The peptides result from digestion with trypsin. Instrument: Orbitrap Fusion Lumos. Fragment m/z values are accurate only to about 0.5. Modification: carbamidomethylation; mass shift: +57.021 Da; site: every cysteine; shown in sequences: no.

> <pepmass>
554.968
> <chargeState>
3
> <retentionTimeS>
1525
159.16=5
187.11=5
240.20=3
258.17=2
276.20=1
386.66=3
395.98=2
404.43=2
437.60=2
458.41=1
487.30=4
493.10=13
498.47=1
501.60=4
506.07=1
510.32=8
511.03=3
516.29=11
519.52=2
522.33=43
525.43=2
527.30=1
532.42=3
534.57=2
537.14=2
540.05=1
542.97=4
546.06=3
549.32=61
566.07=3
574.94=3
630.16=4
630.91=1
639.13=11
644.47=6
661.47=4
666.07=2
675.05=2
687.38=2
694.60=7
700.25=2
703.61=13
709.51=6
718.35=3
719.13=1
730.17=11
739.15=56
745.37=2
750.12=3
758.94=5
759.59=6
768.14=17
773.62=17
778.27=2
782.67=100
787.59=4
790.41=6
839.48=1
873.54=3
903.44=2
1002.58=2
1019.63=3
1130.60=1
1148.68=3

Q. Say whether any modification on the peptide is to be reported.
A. No.

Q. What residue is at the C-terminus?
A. It is arginine (R).

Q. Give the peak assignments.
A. 549.32 is y4 | 790.41 is y6 +IQ | 395.98 is y6^2+ | 1019.63 is y8 +TK | 510.32 is y8^2+ | 546.06 is y9^2+ +A | 639.13 is y11^2+ +VS | 703.61 is y12^2+ +E | 768.14 is y13^2+ +E | 644.47 is b6 | 745.37 is b7 +T | 873.54 is b8 +K | 773.62 is y6-17 | 758.94 is y13-18^2+ | 240.20 is b2-18

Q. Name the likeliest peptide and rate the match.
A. QEEVSATKIQRAFR (0.98)

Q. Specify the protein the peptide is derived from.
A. Sodium channel protein (SCN4A, A0A6J0U1E1), residues 1767 to 1780.

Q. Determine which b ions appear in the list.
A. b6, b7 and b8.

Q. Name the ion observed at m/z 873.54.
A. The ion b8 accounts for m/z 873.54: the first 8 residues (QEEVSATK), charge 1+.